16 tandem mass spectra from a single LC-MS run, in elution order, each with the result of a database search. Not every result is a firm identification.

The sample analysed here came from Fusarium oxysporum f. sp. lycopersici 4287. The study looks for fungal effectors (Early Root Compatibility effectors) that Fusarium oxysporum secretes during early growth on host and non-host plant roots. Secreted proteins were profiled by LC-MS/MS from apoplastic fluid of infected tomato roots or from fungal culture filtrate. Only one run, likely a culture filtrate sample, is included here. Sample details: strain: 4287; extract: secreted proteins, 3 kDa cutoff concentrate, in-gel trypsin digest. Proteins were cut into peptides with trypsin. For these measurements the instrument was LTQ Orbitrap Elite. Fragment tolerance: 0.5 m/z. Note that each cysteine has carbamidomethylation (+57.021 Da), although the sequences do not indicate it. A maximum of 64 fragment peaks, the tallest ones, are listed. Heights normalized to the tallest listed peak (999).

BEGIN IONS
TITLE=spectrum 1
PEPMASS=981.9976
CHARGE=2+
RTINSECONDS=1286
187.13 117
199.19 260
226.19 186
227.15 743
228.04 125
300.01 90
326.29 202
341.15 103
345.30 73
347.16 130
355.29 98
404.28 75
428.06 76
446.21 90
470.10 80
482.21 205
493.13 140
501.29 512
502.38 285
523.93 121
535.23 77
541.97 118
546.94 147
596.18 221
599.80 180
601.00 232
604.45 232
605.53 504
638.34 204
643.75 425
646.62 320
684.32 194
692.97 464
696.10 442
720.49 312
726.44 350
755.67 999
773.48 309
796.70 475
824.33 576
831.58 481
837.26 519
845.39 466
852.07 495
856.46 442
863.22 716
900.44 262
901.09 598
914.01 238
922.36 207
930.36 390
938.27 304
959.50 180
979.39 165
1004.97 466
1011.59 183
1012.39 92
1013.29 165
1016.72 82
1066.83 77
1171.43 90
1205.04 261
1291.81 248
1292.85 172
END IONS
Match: ILVSGSDPQDQGKHPQEK
Probability correct: 90%
Precursor error: -0.0 ppm
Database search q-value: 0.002
Protein match: WSC domain-containing protein (FOXG_13095, A0A0J9WSF2)
Location: 751-768
Organism: Fusarium oxysporum
Assigned peaks: 227.15 = b2, 501.29 = y4, 646.62 = y11(2+), 199.19 = a2, 1291.81 = y11, 638.34 = y5, 326.29 = b3, 1292.85 = y11 13C, 470.10 = b5, 1066.83 = y9, 404.28 = y3

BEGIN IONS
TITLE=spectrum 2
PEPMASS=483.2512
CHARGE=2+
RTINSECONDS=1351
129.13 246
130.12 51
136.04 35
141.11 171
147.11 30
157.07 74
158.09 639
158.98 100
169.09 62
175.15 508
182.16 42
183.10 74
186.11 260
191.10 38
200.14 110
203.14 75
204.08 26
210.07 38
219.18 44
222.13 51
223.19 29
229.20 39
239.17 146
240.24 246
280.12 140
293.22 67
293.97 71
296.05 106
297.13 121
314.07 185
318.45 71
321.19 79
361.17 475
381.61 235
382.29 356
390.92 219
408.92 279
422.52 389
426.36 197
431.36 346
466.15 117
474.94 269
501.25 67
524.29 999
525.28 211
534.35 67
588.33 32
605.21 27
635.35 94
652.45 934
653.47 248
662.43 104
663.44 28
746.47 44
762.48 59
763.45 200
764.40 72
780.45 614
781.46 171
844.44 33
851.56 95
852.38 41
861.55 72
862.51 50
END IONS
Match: NAQKYWR
Probability correct: 98%
Precursor error: -0.1 ppm
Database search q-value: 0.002
Protein match: Glucan endo-1,3-beta-glucosidase eglC (FOXG_06041, A0A0J9UVY2)
Location: 261-267
Organism: Fusarium oxysporum
Assigned peaks: 524.29 = y3, 652.45 = y4, 158.09 = a2, 780.45 = y5, 175.15 = y1, 361.17 = y2, 186.11 = b2, 653.47 = y4 13C, 390.92 = y5(2+), 525.28 = y3 13C, 763.45 = y5-NH3 or a6, 426.36 = y6(2+), 314.07 = b3, 781.46 = y5 13C, 297.13 = b3-NH3, 851.56 = y6, 635.35 = y4-NH3, 157.07 = y1-H2O, 169.09 = b2-NH3, 762.48 = y5-H2O, 852.38 = y6 13C, 136.04 = Imm-Y, 588.33 = b5-NH3, 605.21 = b5

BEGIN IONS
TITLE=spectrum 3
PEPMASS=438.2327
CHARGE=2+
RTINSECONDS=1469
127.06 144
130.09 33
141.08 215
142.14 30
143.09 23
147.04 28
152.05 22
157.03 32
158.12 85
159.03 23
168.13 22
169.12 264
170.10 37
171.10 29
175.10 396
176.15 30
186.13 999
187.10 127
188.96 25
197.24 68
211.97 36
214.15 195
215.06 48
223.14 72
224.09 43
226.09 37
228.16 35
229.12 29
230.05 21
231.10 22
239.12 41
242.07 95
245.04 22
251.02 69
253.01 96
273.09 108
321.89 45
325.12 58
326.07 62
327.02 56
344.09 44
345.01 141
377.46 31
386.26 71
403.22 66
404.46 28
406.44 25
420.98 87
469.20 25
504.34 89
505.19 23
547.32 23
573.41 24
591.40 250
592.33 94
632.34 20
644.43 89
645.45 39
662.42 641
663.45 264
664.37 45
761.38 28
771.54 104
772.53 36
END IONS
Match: NVASTLDR
Probability correct: 95%
Precursor error: +0.0 ppm
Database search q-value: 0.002
Protein match: chitinase (FOXG_10748, A0A0J9VHJ3)
Location: 112-119
Organism: Fusarium oxysporum
Assigned peaks: 186.13 = a2, 662.42 = y6, 175.10 = y1, 663.45 = y6 13C, 591.40 = y5, 214.15 = b2, 273.09 = y2-NH3, 253.01 = y4(2+), 592.33 = y5 13C, 644.43 = y6-H2O, 504.34 = y4, 158.12 = y1-NH3, 386.26 = y3-NH3, 403.22 = y3, 761.38 = y7, 573.41 = y5-H2O, 505.19 = y4 13C

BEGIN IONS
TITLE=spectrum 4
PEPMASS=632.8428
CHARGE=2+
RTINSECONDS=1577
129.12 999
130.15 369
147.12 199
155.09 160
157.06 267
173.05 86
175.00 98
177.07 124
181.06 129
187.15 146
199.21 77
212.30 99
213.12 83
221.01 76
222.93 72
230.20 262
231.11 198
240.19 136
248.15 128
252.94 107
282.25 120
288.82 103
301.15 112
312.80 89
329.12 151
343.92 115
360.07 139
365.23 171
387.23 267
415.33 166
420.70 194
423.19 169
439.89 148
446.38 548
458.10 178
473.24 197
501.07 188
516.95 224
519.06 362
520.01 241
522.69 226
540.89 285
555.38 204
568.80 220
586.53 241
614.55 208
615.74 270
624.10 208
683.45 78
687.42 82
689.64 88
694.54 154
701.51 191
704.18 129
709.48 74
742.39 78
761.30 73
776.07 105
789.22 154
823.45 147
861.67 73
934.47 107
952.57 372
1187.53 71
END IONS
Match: AIKEEFTPTTK
Probability correct: 99%
Precursor error: -0.0 ppm
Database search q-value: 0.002
Protein match: Multifunctional fusion protein (FOXG_00249, A0A0J9U4H4)
Location: 558-568
Organism: Fusarium oxysporum
Assigned peaks: 129.12 = y1-H2O, 446.38 = y4, 952.57 = y8, 540.89 = y9(2+), 230.20 = y2-H2O, 624.10 = prec-H2O(2+), 147.12 = y1, 701.51 = b6-NH3, 694.54 = y6, 823.45 = y7, 248.15 = y2, 934.47 = y8-H2O

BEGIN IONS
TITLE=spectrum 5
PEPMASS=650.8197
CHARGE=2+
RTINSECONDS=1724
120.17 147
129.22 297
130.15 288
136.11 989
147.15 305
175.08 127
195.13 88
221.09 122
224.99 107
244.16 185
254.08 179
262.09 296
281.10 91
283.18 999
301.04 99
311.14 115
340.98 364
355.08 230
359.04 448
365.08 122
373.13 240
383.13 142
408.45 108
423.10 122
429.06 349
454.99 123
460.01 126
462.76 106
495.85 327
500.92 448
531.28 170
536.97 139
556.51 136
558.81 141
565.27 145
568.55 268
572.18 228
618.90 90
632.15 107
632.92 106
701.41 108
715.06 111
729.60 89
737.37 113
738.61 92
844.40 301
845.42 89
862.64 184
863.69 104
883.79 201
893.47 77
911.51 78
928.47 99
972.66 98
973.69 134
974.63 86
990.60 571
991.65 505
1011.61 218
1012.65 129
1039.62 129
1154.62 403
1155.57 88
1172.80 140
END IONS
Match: YFPRPSYQDK
Probability correct: 90%
Precursor error: +0.0 ppm
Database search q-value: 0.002
Protein match: tripeptidyl-peptidase II (FOXG_17187, A0A0J9WA46)
Location: 434-443
Organism: Fusarium oxysporum
Assigned peaks: 283.18 = a2, 990.60 = y8, 1154.62 = b9, 495.85 = y8(2+), 147.15 = y1, 129.22 = y1-H2O, 262.09 = y2, 373.13 = y3-NH3, 244.16 = y2-H2O, 120.17 = Imm-F, 1039.62 = b8, 311.14 = b2, 737.37 = y6, 408.45 = b3, 1155.57 = b9 13C, 911.51 = b7

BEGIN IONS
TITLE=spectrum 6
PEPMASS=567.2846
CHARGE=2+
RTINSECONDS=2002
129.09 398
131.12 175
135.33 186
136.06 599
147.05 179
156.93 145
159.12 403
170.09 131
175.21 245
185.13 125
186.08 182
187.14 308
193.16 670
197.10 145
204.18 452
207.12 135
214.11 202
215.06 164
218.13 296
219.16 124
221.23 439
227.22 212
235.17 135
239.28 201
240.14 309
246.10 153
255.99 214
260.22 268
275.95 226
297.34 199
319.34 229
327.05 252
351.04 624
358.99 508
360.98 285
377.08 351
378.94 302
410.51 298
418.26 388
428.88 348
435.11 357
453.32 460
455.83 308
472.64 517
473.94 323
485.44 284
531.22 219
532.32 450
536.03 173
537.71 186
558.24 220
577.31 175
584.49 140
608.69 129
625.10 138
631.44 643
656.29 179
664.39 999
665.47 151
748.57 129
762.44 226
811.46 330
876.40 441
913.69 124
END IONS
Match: ASVNMVNVDGK
Probability correct: 99%
Precursor error: -0.0 ppm
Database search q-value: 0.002
Protein match: Rhodanese domain-containing protein (FOXG_17741, A0A0J9UG34)
Location: 846-856
Organism: Fusarium oxysporum
Assigned peaks: 631.44 = y6, 204.18 = y2, 532.32 = y5, 876.40 = y8, 159.12 = b2, 129.09 = y1-H2O, 418.26 = y4, 240.14 = b3-H2O, 319.34 = y3, 762.44 = y7, 558.24 = prec-H2O(2+), 186.08 = y2-H2O, 147.05 = y1, 131.12 = a2

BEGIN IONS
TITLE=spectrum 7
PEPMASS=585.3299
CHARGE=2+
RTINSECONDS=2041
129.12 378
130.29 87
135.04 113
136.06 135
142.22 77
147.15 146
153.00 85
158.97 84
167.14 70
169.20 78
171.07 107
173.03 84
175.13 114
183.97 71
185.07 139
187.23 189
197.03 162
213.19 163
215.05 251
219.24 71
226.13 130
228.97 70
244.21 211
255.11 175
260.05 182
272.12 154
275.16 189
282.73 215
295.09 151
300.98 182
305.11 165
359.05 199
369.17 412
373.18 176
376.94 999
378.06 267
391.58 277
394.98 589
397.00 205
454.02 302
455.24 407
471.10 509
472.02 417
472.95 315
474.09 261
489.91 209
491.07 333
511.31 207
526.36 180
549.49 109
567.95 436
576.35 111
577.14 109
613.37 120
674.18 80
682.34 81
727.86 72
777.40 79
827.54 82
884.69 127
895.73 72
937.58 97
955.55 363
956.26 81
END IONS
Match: LTAGTLSAPNPK
Probability correct: 99%
Precursor error: +0.1 ppm
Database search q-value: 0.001
Protein match: Peptide hydrolase (FOXG_11973, A0A0J9VMH8)
Location: 188-199
Organism: Fusarium oxysporum
Assigned peaks: 455.24 = y4, 129.12 = y1-H2O, 955.55 = y10, 215.05 = b2, 244.21 = y2, 187.23 = a2, 526.36 = y5, 197.03 = b2-H2O, 147.15 = y1, 226.13 = y2-H2O, 884.69 = y9, 613.37 = y6, 576.35 = prec-H2O(2+), 827.54 = y8

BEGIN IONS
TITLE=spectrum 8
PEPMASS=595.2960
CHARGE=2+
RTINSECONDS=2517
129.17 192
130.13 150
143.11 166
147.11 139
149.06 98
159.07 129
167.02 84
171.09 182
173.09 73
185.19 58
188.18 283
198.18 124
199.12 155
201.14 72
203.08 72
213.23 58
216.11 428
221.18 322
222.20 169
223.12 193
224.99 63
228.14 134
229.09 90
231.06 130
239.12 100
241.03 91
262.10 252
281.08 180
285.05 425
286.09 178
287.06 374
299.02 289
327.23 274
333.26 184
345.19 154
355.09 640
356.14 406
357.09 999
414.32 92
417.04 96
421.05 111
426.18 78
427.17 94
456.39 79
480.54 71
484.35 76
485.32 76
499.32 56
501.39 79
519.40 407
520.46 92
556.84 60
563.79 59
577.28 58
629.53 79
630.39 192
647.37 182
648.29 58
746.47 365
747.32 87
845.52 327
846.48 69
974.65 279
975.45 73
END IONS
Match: NTEVVQWADK
Probability correct: 99%
Precursor error: -0.0 ppm
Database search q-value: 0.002
Protein match: FAD-binding PCMH-type domain-containing protein (FOXG_04049, A0A0J9UMM2)
Location: 172-181
Organism: Fusarium oxysporum
Assigned peaks: 216.11 = b2, 519.40 = y4, 746.47 = y6, 845.52 = y7, 188.18 = a2, 974.65 = y8, 327.23 = b3-H2O, 262.10 = y2, 129.17 = y1-H2O, 630.39 = y5-NH3, 333.26 = y3, 647.37 = y5, 199.12 = b2-NH3, 345.19 = b3, 147.11 = y1, 159.07 = Imm-W, 198.18 = b2-H2O, 427.17 = b4-NH3, 520.46 = y4 13C, 747.32 = y6 13C, 501.39 = y4-H2O, 426.18 = b4-H2O, 846.48 = y7 13C, 648.29 = y5 13C

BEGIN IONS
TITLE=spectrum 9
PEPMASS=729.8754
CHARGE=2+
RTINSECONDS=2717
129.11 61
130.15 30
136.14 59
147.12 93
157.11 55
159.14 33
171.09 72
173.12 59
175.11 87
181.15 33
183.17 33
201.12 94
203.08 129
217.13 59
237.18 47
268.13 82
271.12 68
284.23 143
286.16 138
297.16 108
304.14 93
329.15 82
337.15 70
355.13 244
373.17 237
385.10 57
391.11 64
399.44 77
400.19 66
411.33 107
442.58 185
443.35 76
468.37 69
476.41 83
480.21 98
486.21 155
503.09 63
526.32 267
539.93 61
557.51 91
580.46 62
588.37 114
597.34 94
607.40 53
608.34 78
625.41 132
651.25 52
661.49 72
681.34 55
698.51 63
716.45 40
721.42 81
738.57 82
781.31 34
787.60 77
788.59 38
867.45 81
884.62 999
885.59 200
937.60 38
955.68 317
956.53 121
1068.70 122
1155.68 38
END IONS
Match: SDTSLAPAQNDVLK
Probability correct: 99%
Precursor error: +0.0 ppm
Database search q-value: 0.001
Protein match: Carboxypeptidase (FOXG_07474, A0A0J9V0N1)
Location: 411-424
Organism: Fusarium oxysporum
Assigned peaks: 884.62 = y8, 955.68 = y9, 373.17 = b4-H2O, 885.59 = y8 13C, 486.21 = b5-H2O, 286.16 = b3-H2O, 203.08 = b2, 1068.70 = y10, 956.53 = y9 13C, 588.37 = y5, 147.12 = y1, 304.14 = b3, 175.11 = a2, 867.45 = y8-NH3, 787.60 = y7, 391.11 = b4, 698.51 = y6-H2O, 129.11 = y1-H2O, 716.45 = y6, 1155.68 = y11, 937.60 = y9-H2O, 788.59 = y7 13C

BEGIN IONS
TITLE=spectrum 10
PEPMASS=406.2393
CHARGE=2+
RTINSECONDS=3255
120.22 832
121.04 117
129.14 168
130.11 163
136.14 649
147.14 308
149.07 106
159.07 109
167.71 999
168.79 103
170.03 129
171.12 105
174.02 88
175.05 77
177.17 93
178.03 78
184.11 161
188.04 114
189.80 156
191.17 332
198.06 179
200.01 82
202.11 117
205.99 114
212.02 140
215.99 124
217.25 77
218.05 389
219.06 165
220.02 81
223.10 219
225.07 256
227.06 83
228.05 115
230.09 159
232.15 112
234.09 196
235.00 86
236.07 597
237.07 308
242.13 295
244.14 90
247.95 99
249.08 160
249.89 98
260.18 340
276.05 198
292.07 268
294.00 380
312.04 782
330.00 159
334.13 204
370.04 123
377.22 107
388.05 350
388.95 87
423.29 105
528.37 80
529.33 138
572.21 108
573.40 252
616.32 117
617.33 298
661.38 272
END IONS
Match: FAGIYLK
Probability correct: 45%
Assigned peaks: 136.14 = Imm-Y, 260.18 = y2, 191.17 = a2, 147.14 = y1, 242.13 = y2-H2O, 276.05 = b3, 129.14 = y1-H2O, 423.29 = y3

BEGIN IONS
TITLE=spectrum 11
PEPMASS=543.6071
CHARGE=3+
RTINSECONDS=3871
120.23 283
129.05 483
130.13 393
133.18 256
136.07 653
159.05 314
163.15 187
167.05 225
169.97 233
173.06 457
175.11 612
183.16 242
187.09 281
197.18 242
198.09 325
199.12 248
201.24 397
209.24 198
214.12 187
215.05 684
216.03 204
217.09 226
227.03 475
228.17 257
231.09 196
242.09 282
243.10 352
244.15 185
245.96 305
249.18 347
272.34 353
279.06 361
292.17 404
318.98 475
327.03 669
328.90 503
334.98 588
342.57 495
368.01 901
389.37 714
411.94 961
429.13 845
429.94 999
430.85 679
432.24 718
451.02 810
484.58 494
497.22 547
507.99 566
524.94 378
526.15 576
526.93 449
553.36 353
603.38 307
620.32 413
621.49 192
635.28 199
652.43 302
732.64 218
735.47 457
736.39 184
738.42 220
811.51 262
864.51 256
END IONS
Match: KYNFVLEDGTTWR
Probability correct: 95%
Precursor error: +0.0 ppm
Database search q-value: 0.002
Protein match: glucan endo-1,3-beta-D-glucosidase (FOXG_03014, A0A0J9UHW4)
Location: 334-346
Organism: Fusarium oxysporum
Assigned peaks: 136.07 = Imm-Y, 175.11 = y1, 735.47 = y6, 620.32 = y5, 292.17 = b2, 553.36 = b4, 159.05 = Imm-W, 652.43 = b5, 120.23 = Imm-F, 864.51 = y7, 635.28 = b5-NH3 or b11(2+), 621.49 = y5 13C, 736.39 = y6 13C

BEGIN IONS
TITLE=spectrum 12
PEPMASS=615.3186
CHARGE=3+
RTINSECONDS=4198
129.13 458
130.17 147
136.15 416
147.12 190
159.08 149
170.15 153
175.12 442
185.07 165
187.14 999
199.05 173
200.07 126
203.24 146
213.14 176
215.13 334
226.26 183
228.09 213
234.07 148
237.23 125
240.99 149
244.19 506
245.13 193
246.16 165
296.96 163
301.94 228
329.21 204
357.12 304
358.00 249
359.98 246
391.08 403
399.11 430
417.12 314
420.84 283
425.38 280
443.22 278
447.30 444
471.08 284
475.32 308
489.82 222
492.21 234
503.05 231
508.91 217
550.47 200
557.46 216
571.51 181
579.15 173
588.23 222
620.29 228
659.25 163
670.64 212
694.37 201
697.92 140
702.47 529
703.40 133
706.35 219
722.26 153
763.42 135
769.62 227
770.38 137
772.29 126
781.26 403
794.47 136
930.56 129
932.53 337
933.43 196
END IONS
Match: TINMKNPLYTYNFPK
Probability correct: 98%
Precursor error: +0.1 ppm
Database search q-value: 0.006
Protein match: Tyrosinase copper-binding domain-containing protein (FOXG_06218, A0A0J9UYA5)
Location: 187-201
Organism: Fusarium oxysporum
Assigned peaks: 187.14 = a2, 702.47 = b6, 244.19 = y2, 129.13 = y1-H2O, 136.15 = Imm-Y, 391.08 = y3, 932.53 = y7, 215.13 = b2, 443.22 = b4-NH3, 588.23 = b5, 670.64 = b11(2+), 329.21 = b3, 933.43 = y7 13C, 147.12 = y1, 226.26 = y2-H2O, 703.40 = b6 13C

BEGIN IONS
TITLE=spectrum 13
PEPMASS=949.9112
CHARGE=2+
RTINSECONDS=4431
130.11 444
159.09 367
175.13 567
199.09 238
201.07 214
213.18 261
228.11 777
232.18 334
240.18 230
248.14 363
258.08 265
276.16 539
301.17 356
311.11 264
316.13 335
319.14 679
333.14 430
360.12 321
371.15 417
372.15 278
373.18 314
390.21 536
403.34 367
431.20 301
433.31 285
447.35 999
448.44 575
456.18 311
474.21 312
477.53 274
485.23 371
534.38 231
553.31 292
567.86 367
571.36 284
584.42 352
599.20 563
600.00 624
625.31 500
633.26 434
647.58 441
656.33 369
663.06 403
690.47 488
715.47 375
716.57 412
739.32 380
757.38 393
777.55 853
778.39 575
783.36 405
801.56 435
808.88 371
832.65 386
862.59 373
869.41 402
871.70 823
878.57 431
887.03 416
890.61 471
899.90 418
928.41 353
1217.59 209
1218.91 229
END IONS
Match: unknown

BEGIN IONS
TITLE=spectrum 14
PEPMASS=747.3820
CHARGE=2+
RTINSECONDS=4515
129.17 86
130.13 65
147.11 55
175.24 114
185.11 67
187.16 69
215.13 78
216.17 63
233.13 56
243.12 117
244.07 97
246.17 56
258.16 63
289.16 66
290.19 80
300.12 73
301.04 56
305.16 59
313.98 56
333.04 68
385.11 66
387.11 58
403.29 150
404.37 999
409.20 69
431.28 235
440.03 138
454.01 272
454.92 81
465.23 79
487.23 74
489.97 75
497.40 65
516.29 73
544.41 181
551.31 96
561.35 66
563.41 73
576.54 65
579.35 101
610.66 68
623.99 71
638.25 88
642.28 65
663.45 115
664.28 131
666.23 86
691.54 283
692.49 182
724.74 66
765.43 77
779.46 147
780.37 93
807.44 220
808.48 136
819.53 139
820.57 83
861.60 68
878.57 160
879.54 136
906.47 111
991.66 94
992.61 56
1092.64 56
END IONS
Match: IAAFAKWDTSMPR
Probability correct: 35%
Other candidates: TSTNFSRPRNTGR 15%
Assigned peaks, taking the likeliest candidate: 403.29 = y3 or b4, 175.24 = y1, 185.11 = b2

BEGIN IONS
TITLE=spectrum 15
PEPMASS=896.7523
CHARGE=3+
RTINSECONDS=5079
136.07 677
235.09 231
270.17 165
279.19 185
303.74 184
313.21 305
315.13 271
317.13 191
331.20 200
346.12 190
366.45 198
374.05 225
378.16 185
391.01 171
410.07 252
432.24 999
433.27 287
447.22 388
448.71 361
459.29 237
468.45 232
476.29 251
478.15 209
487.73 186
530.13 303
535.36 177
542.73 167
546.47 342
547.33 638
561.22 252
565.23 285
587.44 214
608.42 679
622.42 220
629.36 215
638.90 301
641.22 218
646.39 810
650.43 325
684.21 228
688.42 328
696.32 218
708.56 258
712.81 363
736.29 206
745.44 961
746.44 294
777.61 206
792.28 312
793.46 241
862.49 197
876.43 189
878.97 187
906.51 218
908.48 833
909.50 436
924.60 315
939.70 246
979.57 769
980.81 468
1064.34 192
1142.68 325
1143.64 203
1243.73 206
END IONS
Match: GSTSYIYDTNAGTNTYAYVVDTGVR
Probability correct: 90%
Precursor error: -0.0 ppm
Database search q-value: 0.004
Protein match: Subtilisin (FOXG_01145, A0A0J9U9M0)
Location: 152-176
Organism: Fusarium oxysporum
Assigned peaks: 432.24 = y4, 745.44 = y7, 908.48 = y8, 646.39 = y6, 979.57 = y9, 136.07 = Imm-Y, 547.33 = y5, 909.50 = y8 13C, 1142.68 = y10, 313.21 = y3-H2O, 746.44 = y7 13C, 433.27 = y4 13C, 315.13 = b4-H2O, 622.42 = y11(2+), 629.36 = y6-NH3, 587.44 = b11(2+), 478.15 = b5-H2O, 1243.73 = y11, 1143.64 = y10 13C, 331.20 = y3

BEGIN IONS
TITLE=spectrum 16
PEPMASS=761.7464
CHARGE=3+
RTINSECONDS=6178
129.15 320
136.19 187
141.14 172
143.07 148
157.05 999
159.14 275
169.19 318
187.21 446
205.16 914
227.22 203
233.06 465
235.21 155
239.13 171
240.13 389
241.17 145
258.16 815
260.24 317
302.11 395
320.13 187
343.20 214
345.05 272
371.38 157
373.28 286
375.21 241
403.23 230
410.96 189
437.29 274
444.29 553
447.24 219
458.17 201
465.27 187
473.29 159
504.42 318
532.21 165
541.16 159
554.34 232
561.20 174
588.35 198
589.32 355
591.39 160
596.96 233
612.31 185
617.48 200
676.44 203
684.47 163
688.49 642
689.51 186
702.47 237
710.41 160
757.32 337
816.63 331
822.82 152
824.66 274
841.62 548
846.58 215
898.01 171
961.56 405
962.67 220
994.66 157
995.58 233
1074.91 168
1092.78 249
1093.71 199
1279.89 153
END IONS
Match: TMSVALPAAYWYLKPFPVTK
Probability correct: 90%
Precursor error: +0.0 ppm
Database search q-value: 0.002
Protein match: chitinase (FOXG_15373, A0A0J9W355)
Location: 671-690
Organism: Fusarium oxysporum
Assigned peaks: 205.16 = a2, 688.49 = y6, 444.29 = y4, 233.06 = b2, 302.11 = b3-H2O or b6(2+), 757.32 = y12(2+), 816.63 = y7, 129.15 = y1-H2O, 159.14 = Imm-W, 345.05 = y6(2+), 1092.78 = y9, 1093.71 = y9 13C, 136.19 = Imm-Y, 320.13 = b3, 689.51 = y6 13C, 561.20 = y14(3+), 591.39 = y5